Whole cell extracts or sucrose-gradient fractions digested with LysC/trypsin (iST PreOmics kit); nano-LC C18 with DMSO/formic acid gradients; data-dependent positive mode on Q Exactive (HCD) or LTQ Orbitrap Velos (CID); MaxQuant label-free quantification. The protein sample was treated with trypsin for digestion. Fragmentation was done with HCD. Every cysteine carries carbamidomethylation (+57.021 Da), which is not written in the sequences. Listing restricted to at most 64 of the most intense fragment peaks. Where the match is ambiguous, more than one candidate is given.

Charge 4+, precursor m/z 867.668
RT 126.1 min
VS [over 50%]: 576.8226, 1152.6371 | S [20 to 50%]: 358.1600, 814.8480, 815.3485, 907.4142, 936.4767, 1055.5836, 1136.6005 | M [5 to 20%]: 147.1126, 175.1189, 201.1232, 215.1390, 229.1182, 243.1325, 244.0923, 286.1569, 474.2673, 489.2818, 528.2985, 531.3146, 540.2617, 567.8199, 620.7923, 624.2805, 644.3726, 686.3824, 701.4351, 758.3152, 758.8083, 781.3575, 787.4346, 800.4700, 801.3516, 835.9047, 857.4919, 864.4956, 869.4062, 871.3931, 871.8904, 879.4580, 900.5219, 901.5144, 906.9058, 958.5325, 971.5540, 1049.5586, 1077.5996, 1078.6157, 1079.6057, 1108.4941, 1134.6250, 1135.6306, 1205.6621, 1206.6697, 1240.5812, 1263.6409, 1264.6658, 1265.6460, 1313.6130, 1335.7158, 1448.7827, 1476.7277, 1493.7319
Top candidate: AKDEEAHPMDEDFLLAIDAGM[Oxidation]PPTGGVGIGIER
Reliability: strong, 90%
Modifications: oxidation on M21 | Formula: C149H235N39O52S2 | Calculated mass: 3466.6385 Da | Source protein: Lysine--tRNA ligase (lysS, Q6MKP9) | Position in protein: 448-480 | Taxon: Bdellovibrio bacteriovorus
Marked peaks:
| m/z | ion |
|---|---|
| 175.1189 | y1 |
| 244.0923 | int(DAG) |
| 474.2673 | y4 |
| 528.2985 | y11^2 |
| 567.8199 | y12-H2O^2 |
| 576.8226 | y12^2 |
| 644.3726 | y6 |
| 800.4700 | y8 |
| 814.8480 | b14^2 |
| 815.3485 | b14^2 iso1 |
| 857.4919 | y9 |
| 871.3931 | b15^2 |
| 871.8904 | b15^2 iso1 |
| 906.9058 | b16^2 |
| 907.4142 | b16^2 iso1 |
| 958.5325 | y10 |
| 1055.5836 | y11 |
| 1134.6250 | y12-H2O |
| 1135.6306 | y12-H2O iso1 |
| 1152.6371 | y12 |
Probable co-eluting peptide: VWLEQGGVYVISNLR [z=2] - b2 286.1569, y4 489.2818, y6 701.4351, y7 864.4956, y10 1077.5996, y11 1205.6621